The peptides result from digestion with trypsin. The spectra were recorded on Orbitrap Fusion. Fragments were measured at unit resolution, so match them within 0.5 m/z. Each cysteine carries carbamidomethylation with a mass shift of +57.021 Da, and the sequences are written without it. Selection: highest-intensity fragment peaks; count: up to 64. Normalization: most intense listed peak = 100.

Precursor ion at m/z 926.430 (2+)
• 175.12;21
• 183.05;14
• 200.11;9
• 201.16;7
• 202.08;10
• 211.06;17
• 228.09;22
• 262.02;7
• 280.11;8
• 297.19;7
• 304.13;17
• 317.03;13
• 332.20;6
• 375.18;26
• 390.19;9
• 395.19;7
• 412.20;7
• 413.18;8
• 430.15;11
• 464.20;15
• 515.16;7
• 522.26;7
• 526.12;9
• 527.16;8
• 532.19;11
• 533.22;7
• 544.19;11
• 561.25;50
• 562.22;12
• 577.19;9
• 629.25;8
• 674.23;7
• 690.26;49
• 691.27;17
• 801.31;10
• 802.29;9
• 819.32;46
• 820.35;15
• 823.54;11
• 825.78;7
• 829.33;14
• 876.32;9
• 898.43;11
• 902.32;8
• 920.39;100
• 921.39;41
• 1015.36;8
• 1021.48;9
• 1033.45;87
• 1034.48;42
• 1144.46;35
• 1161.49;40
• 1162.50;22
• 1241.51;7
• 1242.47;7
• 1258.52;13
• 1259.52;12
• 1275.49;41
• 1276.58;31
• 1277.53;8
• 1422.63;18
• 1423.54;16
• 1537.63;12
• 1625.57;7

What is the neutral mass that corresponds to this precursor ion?
The calculation (m/z − 1.00728) × 2 returns 1850.845 Da.

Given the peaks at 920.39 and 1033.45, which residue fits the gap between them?
Taking the difference yields 113.06, in agreement with leucine or isoleucine (L/I), residue mass 113.08.

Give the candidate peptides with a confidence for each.
  LNSDFNQLTEEWAER [almost certain, 99%]

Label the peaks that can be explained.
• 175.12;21 y1
• 183.05;14 ?
• 200.11;9 a2
• 201.16;7 ?
• 202.08;10 ?
• 211.06;17 b2-NH3
• 228.09;22 b2
• 262.02;7 ?
• 280.11;8 ?
• 297.19;7 b3-H2O
• 304.13;17 y2
• 317.03;13 ?
• 332.20;6 ?
• 375.18;26 y3
• 390.19;9 ?
• 395.19;7 ?
• 412.20;7 b4-H2O
• 413.18;8 b4-NH3
• 430.15;11 b4
• 464.20;15 ?
• 515.16;7 ?
• 522.26;7 ?
• 526.12;9 ?
• 527.16;8 ?
• 532.19;11 ?
• 533.22;7 ?
• 544.19;11 y4-NH3
• 561.25;50 y4
• 562.22;12 y4+i
• 577.19;9 b5
• 629.25;8 y10-H2O^2
• 674.23;7 b6-NH3
• 690.26;49 y5
• 691.27;17 b6
• 801.31;10 b7-H2O or y6-H2O
• 802.29;9 ?
• 819.32;46 y6 or b7
• 820.35;15 ?
• 823.54;11 ?
• 825.78;7 ?
• 829.33;14 ?
• 876.32;9 ?
• 898.43;11 ?
• 902.32;8 y7-H2O
• 920.39;100 y7
• 921.39;41 y7+i
• 1015.36;8 b9-H2O or y8-H2O
• 1021.48;9 ?
• 1033.45;87 y8
• 1034.48;42 y8+i
• 1144.46;35 b10-H2O or y9-NH3
• 1161.49;40 y9
• 1162.50;22 b10
• 1241.51;7 ?
• 1242.47;7 ?
• 1258.52;13 y10-NH3
• 1259.52;12 y10-NH3+i
• 1275.49;41 y10
• 1276.58;31 y10+i
• 1277.53;8 ?
• 1422.63;18 y11
• 1423.54;16 y11+i
• 1537.63;12 y12
• 1625.57;7 ?